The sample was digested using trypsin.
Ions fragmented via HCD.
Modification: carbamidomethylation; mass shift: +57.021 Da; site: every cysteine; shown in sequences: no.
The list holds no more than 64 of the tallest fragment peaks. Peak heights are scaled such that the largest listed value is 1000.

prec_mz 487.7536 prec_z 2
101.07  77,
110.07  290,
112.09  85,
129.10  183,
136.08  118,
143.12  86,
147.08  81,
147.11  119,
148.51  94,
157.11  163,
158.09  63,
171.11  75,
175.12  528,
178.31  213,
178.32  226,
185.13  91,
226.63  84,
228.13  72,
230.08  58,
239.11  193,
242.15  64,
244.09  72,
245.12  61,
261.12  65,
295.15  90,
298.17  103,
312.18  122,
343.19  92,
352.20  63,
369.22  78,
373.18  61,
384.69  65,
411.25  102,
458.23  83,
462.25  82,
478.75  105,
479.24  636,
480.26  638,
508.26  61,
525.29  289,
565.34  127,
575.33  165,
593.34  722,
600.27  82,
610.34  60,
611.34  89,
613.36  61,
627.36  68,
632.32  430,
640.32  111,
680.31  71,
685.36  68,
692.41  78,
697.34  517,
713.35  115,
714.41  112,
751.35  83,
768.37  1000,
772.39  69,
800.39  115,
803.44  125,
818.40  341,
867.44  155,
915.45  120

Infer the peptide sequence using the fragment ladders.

A neutral mass of 973.493 Da follows from the precursor at m/z 487.7536 with charge 2+.

Here is the y series, read from the C-terminus and starting from water plus a proton (19.018):
y1 175.12: +156.10 = R
y ion 632.32: +457.20 = a gap (residues unknown)
y ion 818.40: +186.08 = W
From the final y ion to the whole peptide (MH+): 156.10 = R

b series, N-terminal residue first, counted from a proton (1.007):
b2 343.19: +342.18 = maybe R + W; order not shown
b4 600.27: +257.08 = maybe C(+57.02) + P; order not shown
b5 713.35: +113.08 = L/I
b6 800.39: +87.04 = S
Last b ion to whole peptide (MH+, less water): 156.10 = R

What the steps support is RW<gap 257.08>LSR; they leave the rest open. Leu and Ile weigh the same, so both are written L.

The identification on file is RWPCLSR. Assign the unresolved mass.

PC[Carbamidomethyl] weighs 257.083, for the gap of 257.08.
Total: 973.492 Da calculated, 973.493 Da from the precursor.

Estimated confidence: 0.98
Marked peaks: 479.24 is prec-NH3 2+, 175.12 is y1, 632.32 is y5, 818.40 is y6, 157.11 is y1-H2O, 713.35 is b5, 800.39 is b6, 478.75 is prec-H2O 2+, 343.19 is b2, 112.09 is imm R-NH3, 600.27 is b4, 772.39 is a6, 685.36 is a5, 158.09 is y1-NH3, 245.12 is y2-NH3
Probably co-isolated: HTLQLVAGDNVHR, charge 3, m/z 487.26; its peaks: 239.11 is b2, 312.18 is y2, 352.20 is b3, 411.25 is y3, 480.26 is b4, 525.29 is y4, 593.34 is b5, 640.32 is y5, 692.41 is b6, 697.34 is y6, 768.37 is y7, 867.44 is y8